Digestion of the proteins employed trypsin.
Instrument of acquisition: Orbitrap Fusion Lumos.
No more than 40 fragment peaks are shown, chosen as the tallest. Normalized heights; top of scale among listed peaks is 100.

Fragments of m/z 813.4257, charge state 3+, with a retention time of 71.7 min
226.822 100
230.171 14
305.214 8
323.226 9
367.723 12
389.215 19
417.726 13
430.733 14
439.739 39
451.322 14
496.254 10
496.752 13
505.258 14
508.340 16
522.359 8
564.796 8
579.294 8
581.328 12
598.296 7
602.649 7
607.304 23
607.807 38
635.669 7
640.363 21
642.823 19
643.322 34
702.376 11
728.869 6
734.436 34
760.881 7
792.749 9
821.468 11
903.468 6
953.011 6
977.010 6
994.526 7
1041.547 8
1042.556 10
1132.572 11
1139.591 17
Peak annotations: y1 +K(tmtpro) at 451.322 | y2 +G at 508.340 | y4 +PE at 734.436 | y4 2+ at 367.723 | y5 +S at 821.468 | y7 +GY at 1041.547 | b3 +(tmtpro)-TAY at 640.363 | b4 2+ +H at 389.215 | b5 2+ +T at 439.739 | b6 2+ +M at 505.258 | b8 2+ +FG at 607.304 | b9 2+ +A at 642.823 | b5-H2O 2+ at 430.733 | b6-H2O 2+ at 496.254 | b8-H2O 2+ at 598.296 | tag ion at 305.214 | b6-H2O 2+ isotope at 496.752 | y7 isotope at 1042.556
Top candidate: (tmtpro)-TAYHTMFGAIGYSPEGK(tmtpro)
How sure: 99%
Mods: a TMTpro tag on the N-terminus and a TMTpro tag on K17
Chemical formula: C99[13C]14H170N22[15N]4O31S
Bond coverage: 11 of 16
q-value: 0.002
Protein match: Fimbrial protein pilA (pilA, Q6MNG6)
Protein positions: 66-82
Measured neutral mass: 2437.255 Da
Residues the ladder does not order: T1-Y3, F7-G8, G11-Y12, P14-E15